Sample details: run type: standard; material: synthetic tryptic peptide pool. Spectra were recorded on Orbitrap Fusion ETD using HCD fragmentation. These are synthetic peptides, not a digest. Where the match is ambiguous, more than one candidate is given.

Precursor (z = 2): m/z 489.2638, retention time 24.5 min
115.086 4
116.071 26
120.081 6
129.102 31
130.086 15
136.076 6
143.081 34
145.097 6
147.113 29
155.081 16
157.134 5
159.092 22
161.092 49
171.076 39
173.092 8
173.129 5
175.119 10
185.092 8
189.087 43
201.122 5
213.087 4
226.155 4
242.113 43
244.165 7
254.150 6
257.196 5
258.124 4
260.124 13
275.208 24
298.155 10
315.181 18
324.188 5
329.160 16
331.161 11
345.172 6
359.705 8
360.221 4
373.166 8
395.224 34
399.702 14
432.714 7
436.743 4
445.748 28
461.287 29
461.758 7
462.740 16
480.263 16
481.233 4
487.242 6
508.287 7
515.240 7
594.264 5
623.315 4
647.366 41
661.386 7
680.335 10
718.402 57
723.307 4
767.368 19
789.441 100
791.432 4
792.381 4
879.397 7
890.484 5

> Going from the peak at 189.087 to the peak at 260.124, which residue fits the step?
The step is 71.037; alanine (A) has residue mass 71.037 and matches it.

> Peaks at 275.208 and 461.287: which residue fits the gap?
Delta = 186.079; match: tryptophan (W) (residue mass 186.079).

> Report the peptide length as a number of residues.
It contains 8 residues.

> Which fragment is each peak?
{"int AA-CO": 115.086, "y1-H2O": 129.102, "y1-NH3": 130.086, "int AA": 143.081, "int TA-CO": 145.097, "y1": 147.113, "int TA-H2O": 155.081, "immonium W": 159.092, "a2": 161.092, "b2-H2O": 171.076, "int TA": 173.092, "b2": 189.087, "b3-H2O": 242.113, "y2-H2O": 257.196, "int AW": 258.124, "b3": 260.124, "y2": 275.208, "int WK": 315.181, "y4^2+": 324.188, "int AAW": 329.160, "b4": 331.161, "int WW-CO": 345.172, "y5^2+": 359.705, "int WW": 373.166, "y6^2+": 395.224, "y7-H2O^2+": 436.743, "y7^2+": 445.748, "y3": 461.287, "parent-H2O^2+": 480.263, "int AAWW": 515.240, "y4": 647.366, "y5": 718.402, "y6": 789.441, "y7": 890.484}

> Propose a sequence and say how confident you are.
STAAWWKK
Confidence: 0.99

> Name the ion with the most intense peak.
Identity of m/z 789.441: y6 - the last 6 residues (AAWWKK), charge 1+.

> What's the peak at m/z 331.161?
The ion at m/z 331.161 is b4, corresponding to the first 4 residues (STAA), charge 1+.

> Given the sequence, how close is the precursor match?
We calculate m/z 489.2638, so the error is 0.0 ppm.

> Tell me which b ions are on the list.
b2, b3 and b4.